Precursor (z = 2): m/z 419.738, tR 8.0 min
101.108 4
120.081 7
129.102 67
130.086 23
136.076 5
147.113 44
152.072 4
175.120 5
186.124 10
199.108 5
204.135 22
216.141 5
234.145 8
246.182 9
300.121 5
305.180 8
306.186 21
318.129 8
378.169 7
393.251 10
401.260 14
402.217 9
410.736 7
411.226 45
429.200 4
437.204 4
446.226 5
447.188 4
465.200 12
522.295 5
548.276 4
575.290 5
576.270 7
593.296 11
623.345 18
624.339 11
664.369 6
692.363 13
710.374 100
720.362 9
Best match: KSTEFVK (99%)
Modified residues: none
Chemical formula: C38H63N9O12
Calculated monoisotopic mass: 837.4596 Da
Bonds covered: 6 of 6
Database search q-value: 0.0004
From protein: Adenylosuccinate lyase (purB, Q6LYM0)
Protein positions: 57-63
Observed mass: 837.461 Da
Ion assignments: y1 at 147.113; y2 at 246.182; y3 at 393.251; y4 at 522.295; y5 at 623.345; y6 at 710.374; b4 at 446.226; b5 at 593.296; b6 at 692.363; y1-18 at 129.102; y1-17 at 130.086; b2-17 at 199.108; b4-17 at 429.200; b5-18 at 575.290; b5-17 at 576.270; a1 at 101.108; a6 at 664.369; parent-18(2+) at 410.736; parent-17(2+) at 411.226; int STE-18 at 300.121; int STE at 318.129; int TEF at 378.169; int STEF at 465.200; immonium F at 120.081

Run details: Species listed for the study: Nitratidesulfovibrio vulgaris str. Hildenborough and Methanococcus maripaludis S2. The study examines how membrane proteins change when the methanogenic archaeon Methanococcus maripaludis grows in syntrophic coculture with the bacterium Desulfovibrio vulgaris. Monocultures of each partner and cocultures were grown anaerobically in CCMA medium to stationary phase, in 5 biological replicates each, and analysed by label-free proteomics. Experimental condition: treatment: monoculture; material: whole cells; medium: CCMA medium, anaerobic, 37 °C; time: stationary phase. The digest was prepared with trypsin. Run on Orbitrap Exploris 480, fragmented with HCD.